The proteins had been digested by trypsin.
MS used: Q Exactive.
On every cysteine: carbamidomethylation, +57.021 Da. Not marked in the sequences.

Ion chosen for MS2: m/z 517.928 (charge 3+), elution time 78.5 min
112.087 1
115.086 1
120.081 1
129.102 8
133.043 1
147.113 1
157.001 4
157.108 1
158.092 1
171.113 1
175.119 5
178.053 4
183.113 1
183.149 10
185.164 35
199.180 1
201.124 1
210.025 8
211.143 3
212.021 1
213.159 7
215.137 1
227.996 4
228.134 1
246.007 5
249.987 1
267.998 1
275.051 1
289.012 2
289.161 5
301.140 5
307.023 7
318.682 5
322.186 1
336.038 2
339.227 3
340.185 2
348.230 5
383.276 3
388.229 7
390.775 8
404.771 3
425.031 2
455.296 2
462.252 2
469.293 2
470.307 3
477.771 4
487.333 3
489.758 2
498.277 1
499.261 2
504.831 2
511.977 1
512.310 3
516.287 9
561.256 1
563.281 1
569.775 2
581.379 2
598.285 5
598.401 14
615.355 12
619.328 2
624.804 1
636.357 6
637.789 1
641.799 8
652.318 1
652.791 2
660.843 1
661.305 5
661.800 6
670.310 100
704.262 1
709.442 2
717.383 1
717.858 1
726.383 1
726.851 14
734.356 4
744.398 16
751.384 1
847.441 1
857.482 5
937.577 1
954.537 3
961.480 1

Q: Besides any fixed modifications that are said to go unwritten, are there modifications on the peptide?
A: No, none.

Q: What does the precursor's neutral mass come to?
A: 1550.762 Da, i.e. (m/z − 1.00728) × 3.

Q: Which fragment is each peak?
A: 112.087 = immonium R-NH3, 120.081 = immonium F, 133.043 = immonium C(cam), 157.108 = y1-H2O, 158.092 = y1-NH3, 171.113 = int(IG), 175.119 = y1, 185.164 = a2, 213.159 = b2, 228.134 = int(NL), 318.682 = y5++, 322.186 = y2, 489.758 = y8++, 561.256 = y9-NH3++, 569.775 = y9++, 598.285 = y10++, 619.328 = y5-NH3, 636.357 = y5, 641.799 = y11++, 661.305 = y12-H2O++, 661.800 = y12-NH3++, 670.310 = y12++, 726.851 = y13++, 734.356 = y6-NH3, 751.384 = y6, 847.441 = y7-NH3, 961.480 = y8-NH3

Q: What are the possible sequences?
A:
- VIGSGCNLDSARFR (99%)
Another precursor seems to contribute: RILSKPIEVQVGGR (3+, m/z 517.98): 289.161 = y3, 383.276 = b3, 388.229 = y4, 470.307 = b4, 516.287 = y5, 598.401 = b5, 615.355 = y6, 744.398 = y7, 857.482 = y8, 937.577 = b8, 954.537 = y9